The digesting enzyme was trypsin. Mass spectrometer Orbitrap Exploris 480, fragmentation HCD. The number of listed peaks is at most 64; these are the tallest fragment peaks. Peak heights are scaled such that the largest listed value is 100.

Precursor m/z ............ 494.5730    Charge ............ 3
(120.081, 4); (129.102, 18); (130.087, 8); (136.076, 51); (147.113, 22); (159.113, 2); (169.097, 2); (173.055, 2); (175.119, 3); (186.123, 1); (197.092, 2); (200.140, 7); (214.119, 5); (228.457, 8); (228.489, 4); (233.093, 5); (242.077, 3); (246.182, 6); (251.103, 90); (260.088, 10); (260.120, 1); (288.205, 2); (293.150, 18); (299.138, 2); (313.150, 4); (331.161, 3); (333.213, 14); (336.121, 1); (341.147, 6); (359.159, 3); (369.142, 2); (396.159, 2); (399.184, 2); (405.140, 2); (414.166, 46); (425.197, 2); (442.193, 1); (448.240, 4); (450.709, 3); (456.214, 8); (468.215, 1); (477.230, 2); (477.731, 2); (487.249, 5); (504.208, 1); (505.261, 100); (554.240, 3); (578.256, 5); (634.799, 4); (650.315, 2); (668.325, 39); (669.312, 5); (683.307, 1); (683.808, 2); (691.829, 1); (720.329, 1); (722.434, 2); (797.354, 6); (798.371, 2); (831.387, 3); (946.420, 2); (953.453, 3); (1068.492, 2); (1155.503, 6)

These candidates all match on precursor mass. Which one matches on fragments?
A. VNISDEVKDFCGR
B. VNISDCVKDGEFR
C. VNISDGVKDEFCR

C, sequence VNISDGVKDEFCR. The b and y ion matches total 9 for A, 9 for B and 12 for C.

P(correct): 99%
Assigned peaks: Imm-F 120.081; y1+ 175.119; a2+ 186.123; b2-NH3+ 197.092; b2+ 214.119; y2-H2O+ 260.120; y6++ 399.184; y3+ 425.197; y8++ 477.230; y8++ 13C 477.731; y4+ 554.240; y10++ 578.256; y11++ 634.799; b7-NH3+ 668.325; y12-NH3++ 683.307; y12-NH3++ 13C 683.808; y12++ 691.829; y6+ 797.354; y8+ 953.453; y10+ 1155.503